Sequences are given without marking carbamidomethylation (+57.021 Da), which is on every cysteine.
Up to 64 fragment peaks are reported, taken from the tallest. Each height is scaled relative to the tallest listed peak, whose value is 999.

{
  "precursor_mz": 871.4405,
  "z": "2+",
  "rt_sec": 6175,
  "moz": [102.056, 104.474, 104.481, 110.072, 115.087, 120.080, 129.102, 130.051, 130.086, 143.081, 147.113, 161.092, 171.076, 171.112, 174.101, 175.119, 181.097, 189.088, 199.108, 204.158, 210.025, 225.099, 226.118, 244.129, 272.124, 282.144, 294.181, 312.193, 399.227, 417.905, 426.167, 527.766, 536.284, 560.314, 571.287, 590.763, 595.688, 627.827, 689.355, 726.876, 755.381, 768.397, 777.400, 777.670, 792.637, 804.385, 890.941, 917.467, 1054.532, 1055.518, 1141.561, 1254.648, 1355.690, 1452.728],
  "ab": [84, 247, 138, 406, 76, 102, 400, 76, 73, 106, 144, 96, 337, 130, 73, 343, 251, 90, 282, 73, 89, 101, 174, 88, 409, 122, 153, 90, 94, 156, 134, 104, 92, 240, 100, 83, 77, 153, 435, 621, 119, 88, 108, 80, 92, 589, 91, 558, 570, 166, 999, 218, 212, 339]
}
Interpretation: STTPTLSHLDESGQIR
Confidence: 0.99
Other candidates: none in contention
Formula: C72H120N22O28
Mass error: +1.3 ppm
Share of listed intensity explained: 74%
Source protein: Cyclic pyranopterin monophosphate synthase (moaC, Q7WMR0)
Protein positions: 2-17
Labelled peaks: y1 +R = 175.119, y5 = 560.314, y6 +E = 689.355, y7 +D = 804.385, y8 +L = 917.467, y9 +H = 1054.532, y9 2+ = 527.766, y10 +S = 1141.561, y10 2+ = 571.287, y11 +L = 1254.648, y11 2+ = 627.827, y12 +T = 1355.690, y13 +P = 1452.728, y13 2+ = 726.876, y14 2+ +T = 777.400, b2 +ST = 189.088, y14-H2O 2+ = 768.397, b2-H2O = 171.076, b3-H2O = 272.124, a2 = 161.092, internal TP-CO = 171.112, internal TP-H2O = 181.097, internal TP = 199.108, internal SH = 225.099, internal PTL-H2O = 294.181, internal PTL = 312.193, internal PTLS = 399.227, internal PTLSH = 536.284, imm. E = 102.056, imm. H = 110.072

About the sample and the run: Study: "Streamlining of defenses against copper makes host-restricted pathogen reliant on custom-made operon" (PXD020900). This one is from Bordetella bronchiseptica. Conditions of this sample: material: cells; medium: Stainer-Scholte medium. Cleaved with trypsin. Analysis was carried out on Q Exactive.